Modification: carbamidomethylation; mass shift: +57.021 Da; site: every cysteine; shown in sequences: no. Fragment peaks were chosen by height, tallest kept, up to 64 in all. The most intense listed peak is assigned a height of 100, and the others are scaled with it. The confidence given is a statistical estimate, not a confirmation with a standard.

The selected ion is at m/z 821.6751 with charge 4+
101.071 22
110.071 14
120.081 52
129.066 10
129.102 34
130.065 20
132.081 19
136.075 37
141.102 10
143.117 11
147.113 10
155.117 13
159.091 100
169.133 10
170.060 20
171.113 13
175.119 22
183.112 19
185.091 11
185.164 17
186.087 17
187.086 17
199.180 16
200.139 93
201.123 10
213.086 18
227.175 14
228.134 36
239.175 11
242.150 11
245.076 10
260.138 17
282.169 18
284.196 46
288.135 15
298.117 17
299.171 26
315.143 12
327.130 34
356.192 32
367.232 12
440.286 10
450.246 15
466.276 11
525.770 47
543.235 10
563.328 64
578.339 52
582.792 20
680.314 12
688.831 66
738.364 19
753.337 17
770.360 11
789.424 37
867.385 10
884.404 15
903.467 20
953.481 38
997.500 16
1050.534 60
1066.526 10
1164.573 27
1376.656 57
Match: NIQVDEANLLTWQGLIVPDNPPYDKGAFR - very likely
Elemental formula: C149H227N39O45 | Matched intensity: 73% | Measured neutral mass: 3282.671 Da | Order taken from the database: N1-I2, V4-A7, L10-I16, P18-D19, P22-D24, G26-F28
Labelled peaks: y1 (175.119) | y4 (450.246) | y5 (578.339) | y8 (953.481) | y9 (1050.534) | y9^2 (525.770) | y10 (1164.573) | y10^2 (582.792) | y12 (1376.656) | y12^2 (688.831) | y13^2 (738.364) | b2 (228.134) | b3 (356.192) | b7 (770.360) | b8 (884.404) | b9 (997.500) | y12-NH3^2 (680.314) | b7-NH3 (753.337) | b8-NH3 (867.385) | a2 (200.139) | int GA (129.066) | int GL-CO (143.117) | int GL (171.113) | int PD-CO (185.091) | int AN (186.087) | int LL-CO (199.180) | int PD (213.086) | int LL (227.175) | int IQ (242.150) | int DE (245.076) | int TW-CO (260.138) | int GLI (284.196) | int TW (288.135) | int ANL (299.171) | int WQ (315.143) | int PDN (327.130) | imm Q (101.071) | imm F (120.081) | imm Y (136.075) | imm W (159.091)

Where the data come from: Sample source (organism): Homo sapiens. The study profiles proteomes of primary human endothelial cells and fibroblasts activated with interleukin 1-beta, fractionated into secreted, cytoplasmic and nuclear proteins, to define cell type-specific inflammatory signatures. This dataset holds the cytoplasmic fraction of untreated (control) normal human dermal fibroblasts, with biological and technical replicates. Recorded for this sample: material: primary fibroblasts; treatment: untreated control; extract: cytoplasmic fraction; method: LC-MS/MS data-dependent, Q Exactive, label-free. Digestion: trypsin. Fragmentation used: HCD.